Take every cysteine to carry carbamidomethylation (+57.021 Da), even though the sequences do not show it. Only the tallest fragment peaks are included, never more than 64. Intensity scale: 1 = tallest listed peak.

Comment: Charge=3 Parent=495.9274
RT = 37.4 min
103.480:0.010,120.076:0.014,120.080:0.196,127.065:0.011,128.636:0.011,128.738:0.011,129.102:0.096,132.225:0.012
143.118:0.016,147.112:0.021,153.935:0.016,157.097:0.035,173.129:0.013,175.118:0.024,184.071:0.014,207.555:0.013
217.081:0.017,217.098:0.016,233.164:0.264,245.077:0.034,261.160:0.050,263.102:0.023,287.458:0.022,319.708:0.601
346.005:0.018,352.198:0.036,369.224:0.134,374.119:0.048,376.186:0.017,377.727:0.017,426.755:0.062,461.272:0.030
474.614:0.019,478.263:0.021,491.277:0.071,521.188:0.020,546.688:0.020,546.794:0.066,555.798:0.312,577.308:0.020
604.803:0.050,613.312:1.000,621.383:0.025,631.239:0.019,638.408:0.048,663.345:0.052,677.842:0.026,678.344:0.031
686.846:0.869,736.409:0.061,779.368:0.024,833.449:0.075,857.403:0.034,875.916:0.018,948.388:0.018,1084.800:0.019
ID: IFDEEVDLRPPR (prob. 0.99)
Elemental formula: C66H104N18O21
Monoisotopic mass: 1484.7623 Da
Error: -1.3 ppm
Matched intensity: 85%
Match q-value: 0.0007
Stretches of unproven order: V6-D7, L8-R9
Labelled peaks: 120.080 Imm-F, 175.118 y1, 217.081 DE-CO internal, 233.164 a2, 245.077 DE internal, 261.160 b2, 263.102 FD internal, 319.708 y5^2, 352.198 y3-NH3, 369.224 y3, 374.119 DEE internal, 376.186 b3, 426.755 y7^2, 491.277 y8^2, 521.188 FDEE internal, 546.794 y9-H2O^2, 555.798 y9^2, 604.803 y10-NH3^2, 613.312 y10^2, 621.383 y5-NH3, 638.408 y5, 677.842 y11-H2O^2, 678.344 y11-H2O^2 iso1, 686.846 y11^2, 736.409 y6-NH3

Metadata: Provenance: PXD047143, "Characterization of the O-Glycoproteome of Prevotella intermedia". Sample: Prevotella intermedia ATCC 25611 = DSM 20706. The sample: strain: ATCC 25611. The protein sample was treated with trypsin for digestion. Instrument: Orbitrap Fusion Lumos.